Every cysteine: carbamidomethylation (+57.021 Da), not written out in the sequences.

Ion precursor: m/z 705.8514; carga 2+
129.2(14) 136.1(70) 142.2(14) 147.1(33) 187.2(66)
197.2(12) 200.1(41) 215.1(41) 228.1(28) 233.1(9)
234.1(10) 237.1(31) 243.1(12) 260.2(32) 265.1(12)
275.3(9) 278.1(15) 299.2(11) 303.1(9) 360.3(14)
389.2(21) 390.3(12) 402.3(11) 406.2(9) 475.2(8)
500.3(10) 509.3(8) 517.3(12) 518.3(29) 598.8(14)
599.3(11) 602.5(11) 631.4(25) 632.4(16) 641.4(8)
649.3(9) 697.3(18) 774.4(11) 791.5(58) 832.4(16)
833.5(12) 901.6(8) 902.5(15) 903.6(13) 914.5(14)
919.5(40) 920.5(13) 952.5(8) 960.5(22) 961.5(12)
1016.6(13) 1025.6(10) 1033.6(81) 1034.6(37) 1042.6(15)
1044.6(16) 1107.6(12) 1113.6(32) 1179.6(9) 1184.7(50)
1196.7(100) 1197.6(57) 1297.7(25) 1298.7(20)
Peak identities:
ion	m/z
y9+	1196.7
y8+	1033.6
immonium Y	136.1
a2+	187.2
y6+	791.5
y9+ M+1	1197.6
b2+	215.1
y7+	919.5
y8+ M+1	1034.6
y1+	147.1
y2+	260.2
y4+	518.3
y5+	631.4
y10+	1297.7
y3+	389.2
y10+ M+1	1298.7
y9++	598.8
b3-H2O+	360.3
y1-H2O+	129.2
y7+ M+1	920.5
y8-NH3+	1016.6
b2-H2O+	197.2
y8++	517.3
y6-NH3+	774.4
y4-H2O+	500.3
y9-NH3+	1179.6
y10++	649.3
b4-NH3+	475.2
Match: ITYNQCIEELK
Estimated probability: 99%
Mods: only the fixed ones
Elemental formula: C61H99N15O21S
Precursor error: +1.5 ppm
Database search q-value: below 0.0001
Protein match: Aspartate--tRNA ligase (aspS, A9A4I4)
Position in protein: 278-288
Taxon: Nitrosopumilus maritimus

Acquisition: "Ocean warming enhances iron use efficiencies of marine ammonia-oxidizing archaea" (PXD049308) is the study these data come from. Species: Nitrosopumilus maritimus SCM1. The sample: strain: SCM1; material: whole cells; medium: trace metal clean medium with 1 mM ammonia. Enzyme used for proteolysis: trypsin. Measured on Orbitrap Fusion. Expect fragment mass errors of up to 0.5 m/z.